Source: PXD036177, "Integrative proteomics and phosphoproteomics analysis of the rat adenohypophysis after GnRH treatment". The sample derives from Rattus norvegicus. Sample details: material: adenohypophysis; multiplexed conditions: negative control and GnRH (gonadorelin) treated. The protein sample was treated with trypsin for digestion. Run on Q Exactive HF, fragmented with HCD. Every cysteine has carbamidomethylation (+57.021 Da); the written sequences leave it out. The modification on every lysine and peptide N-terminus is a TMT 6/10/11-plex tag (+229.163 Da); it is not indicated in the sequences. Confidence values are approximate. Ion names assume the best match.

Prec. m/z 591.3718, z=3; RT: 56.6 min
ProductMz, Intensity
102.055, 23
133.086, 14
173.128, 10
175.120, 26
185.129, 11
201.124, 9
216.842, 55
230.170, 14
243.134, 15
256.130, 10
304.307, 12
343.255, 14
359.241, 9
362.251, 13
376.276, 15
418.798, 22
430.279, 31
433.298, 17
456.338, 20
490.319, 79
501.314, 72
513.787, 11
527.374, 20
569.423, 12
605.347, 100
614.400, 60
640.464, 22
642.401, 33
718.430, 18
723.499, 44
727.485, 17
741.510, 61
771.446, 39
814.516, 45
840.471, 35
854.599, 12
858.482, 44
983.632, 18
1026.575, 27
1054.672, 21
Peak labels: y1 376.276, y2 433.298, y3 490.319, y4 605.347, y5 718.430, b1 343.255, b2 456.338, b3 569.423, b4 640.464, b5 741.510, b6 854.599, b7 983.632, b8 1054.672, b5-H2O 723.499, int LA 185.129, int IE 243.134, immonium E 102.055, tag ion 230.170
Likeliest peptide: LLLATIEAIN[+0.9840]GGK
How sure: 0.99
Other possibilities: n/a
Modified residues: deamidation on N10
Elemental formula: C75[13C]8H144N16[15N]2O23
Precursor error: +4.2 ppm
Share of listed intensity explained: 46%
Taxon: Rattus norvegicus
Observed mass: 1771.094 Da
Order not shown by the fragments: none